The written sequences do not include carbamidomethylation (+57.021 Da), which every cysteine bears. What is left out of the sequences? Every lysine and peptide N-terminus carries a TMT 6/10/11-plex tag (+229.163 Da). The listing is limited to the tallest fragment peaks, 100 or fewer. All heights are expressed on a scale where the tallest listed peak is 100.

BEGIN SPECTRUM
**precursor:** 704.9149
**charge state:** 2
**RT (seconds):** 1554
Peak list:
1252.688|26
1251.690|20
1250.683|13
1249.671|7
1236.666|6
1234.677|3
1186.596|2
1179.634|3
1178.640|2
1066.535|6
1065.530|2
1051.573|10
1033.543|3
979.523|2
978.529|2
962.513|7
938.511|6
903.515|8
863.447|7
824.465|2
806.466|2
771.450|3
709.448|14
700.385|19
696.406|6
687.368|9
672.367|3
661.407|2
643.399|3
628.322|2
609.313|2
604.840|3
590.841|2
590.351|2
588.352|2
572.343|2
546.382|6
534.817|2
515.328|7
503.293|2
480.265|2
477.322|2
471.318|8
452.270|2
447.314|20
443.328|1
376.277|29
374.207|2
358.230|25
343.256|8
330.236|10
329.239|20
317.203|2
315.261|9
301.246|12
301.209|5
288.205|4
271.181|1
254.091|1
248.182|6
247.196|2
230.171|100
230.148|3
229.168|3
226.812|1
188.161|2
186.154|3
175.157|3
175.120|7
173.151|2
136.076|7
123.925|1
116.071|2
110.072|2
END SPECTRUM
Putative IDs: {"QINDYVAK": "99%"}
Modifications: only the fixed ones | Precursor mass error: +1.8 ppm | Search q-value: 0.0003 | Taxon: Homo sapiens | Measured neutral mass: 1407.815 Da | Order not shown by the fragments: none
Annotation:
230.17 whole tag
376.28 y1
358.23 b1
447.31 y2
700.39 b4
709.45 y4
330.24 a1
471.32 b2
962.51 b6
863.45 b5
136.08 immonium Y
546.38 y3
696.41 precursor-NH3(2+)
938.51 y6
1033.54 b7
806.47 y5-H2O
824.47 y5

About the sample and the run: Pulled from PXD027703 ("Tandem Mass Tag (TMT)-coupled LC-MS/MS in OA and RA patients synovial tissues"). Sample from Homo sapiens. Conditions of this sample: run type: fraction series; material: synovial tissue; mixed groups: rheumatoid arthritis pools and osteoarthritis pools; extract: high pH reversed-phase peptide fraction. The digestion used trypsin. Spectra were recorded on Q Exactive using HCD fragmentation.